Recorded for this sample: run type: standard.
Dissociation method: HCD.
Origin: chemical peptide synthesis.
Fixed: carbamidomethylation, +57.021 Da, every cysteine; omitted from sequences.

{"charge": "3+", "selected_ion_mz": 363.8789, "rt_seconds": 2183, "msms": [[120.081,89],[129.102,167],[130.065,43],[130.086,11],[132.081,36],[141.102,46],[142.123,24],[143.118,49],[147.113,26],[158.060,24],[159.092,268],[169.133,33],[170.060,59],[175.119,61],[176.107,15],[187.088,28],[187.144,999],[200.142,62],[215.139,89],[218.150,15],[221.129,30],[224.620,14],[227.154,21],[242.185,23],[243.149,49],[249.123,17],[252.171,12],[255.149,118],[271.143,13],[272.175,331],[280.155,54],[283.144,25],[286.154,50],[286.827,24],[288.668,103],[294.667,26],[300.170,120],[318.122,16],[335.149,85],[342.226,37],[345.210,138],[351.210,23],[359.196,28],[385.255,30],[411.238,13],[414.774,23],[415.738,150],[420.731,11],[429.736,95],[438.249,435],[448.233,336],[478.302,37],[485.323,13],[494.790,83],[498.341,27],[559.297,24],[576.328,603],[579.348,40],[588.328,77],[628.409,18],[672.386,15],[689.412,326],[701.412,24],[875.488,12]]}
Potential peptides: {"TLWLKICR": "99%"}
Modifications: only the fixed ones | Formula: C50H84N14O11S | Share of listed intensity explained: 72% | Bonds covered: 7 of 7 | Observed mass: 1088.615 Da
Assignments:
187.144  a2
576.328  y4
438.249  y6++
448.233  y3
272.175  int LW-CO
689.412  y5
159.092  immonium W
345.210  y5++
300.170  int LW
288.668  y4++
429.736  y6-NH3++
215.139  b2
335.149  y2
494.790  y7++
175.119  y1
280.155  y4-NH3++
559.297  y4-NH3
242.185  int LK
318.122  y2-NH3
672.386  y5-NH3
224.620  y3++
875.488  y6